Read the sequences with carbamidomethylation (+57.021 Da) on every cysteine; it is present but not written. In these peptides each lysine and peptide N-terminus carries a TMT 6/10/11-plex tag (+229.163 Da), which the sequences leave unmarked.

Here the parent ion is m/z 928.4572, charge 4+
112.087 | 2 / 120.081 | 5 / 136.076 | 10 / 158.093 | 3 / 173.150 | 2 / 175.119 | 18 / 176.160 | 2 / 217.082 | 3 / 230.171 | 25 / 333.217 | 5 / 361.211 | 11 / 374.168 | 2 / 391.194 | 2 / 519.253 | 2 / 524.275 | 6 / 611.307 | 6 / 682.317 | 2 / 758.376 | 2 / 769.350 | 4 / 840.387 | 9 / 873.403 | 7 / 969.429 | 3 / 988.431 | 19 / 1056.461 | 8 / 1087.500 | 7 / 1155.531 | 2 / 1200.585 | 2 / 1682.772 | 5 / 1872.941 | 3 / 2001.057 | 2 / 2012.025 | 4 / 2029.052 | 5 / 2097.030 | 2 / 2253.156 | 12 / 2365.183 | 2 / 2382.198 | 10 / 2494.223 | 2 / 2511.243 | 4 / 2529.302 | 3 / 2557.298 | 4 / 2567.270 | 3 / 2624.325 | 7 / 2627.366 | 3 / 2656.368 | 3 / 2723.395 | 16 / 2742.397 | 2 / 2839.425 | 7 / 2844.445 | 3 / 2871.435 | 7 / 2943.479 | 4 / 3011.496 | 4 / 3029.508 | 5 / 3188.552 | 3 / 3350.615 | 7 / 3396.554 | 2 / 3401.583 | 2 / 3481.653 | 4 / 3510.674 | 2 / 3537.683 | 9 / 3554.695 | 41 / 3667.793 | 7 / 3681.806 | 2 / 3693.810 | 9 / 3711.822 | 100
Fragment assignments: {"230.17": "intact tag", "988.43": "b_6", "175.12": "y_1", "2723.40": "y_22", "2253.16": "y_18", "361.21": "b_1", "136.08": "imm(Y)", "2382.20": "y_19", "840.39": "y_7", "1056.46": "y_9", "2624.33": "y_21", "2871.44": "b_21", "3350.62": "y_27", "873.40": "b_5", "1087.50": "b_7", "524.28": "b_2", "611.31": "b_3", "333.22": "a_1", "3029.51": "b_23", "120.08": "imm(F)", "1682.77": "y_15", "2029.05": "b_13", "2511.24": "y_20", "3011.50": "b_23-H2O", "2012.03": "b_13-NH3", "769.35": "y_6", "969.43": "y_8", "158.09": "y_1-NH3", "217.08": "int SE", "1872.94": "b_12", "2742.40": "b_20", "1155.53": "y_10", "2001.06": "a_13", "758.38": "b_4", "2494.22": "y_20-NH3", "1200.59": "b_8", "374.17": "y_3-NH3", "2365.18": "y_19-NH3", "112.09": "imm(R-NH3)", "391.19": "y_3", "682.32": "y_5", "519.25": "y_4"}
Candidates, best first:
#1 MYSFDDVLEEGKRPPTMTVSEASYQSER (confidence 99%)
Modified residues: only the fixed ones; Molecular formula: C155[13C]8H254N38[15N]2O54S2; Cleavages seen: 21 of 27; Protein match: LIM domain only protein 7 (LMO7, Q8WWI1); Observed mass: 3709.800 Da

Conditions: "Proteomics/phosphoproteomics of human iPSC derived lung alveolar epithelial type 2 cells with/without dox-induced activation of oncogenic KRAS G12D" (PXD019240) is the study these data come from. The sample comes from Homo sapiens. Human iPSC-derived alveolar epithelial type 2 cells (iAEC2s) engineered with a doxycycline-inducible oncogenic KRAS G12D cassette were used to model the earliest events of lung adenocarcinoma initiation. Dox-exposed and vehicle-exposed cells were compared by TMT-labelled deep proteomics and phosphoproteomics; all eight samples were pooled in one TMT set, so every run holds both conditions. Experimental condition: strain: iPSC line with NKX2-1 GFP and SFTPC tdTomato reporters; material: iPSC-derived alveolar epithelial type 2 cells; genotype: doxycycline-inducible KRAS G12D in AAVS1; extract: whole proteome; tmt mix: doxycycline vs vehicle. The digest was prepared with trypsin. The experiment used Q Exactive HF-X as its mass spectrometer. Multiply charged fragments may be listed at their singly charged m/z, since the data were charge-deconvoluted.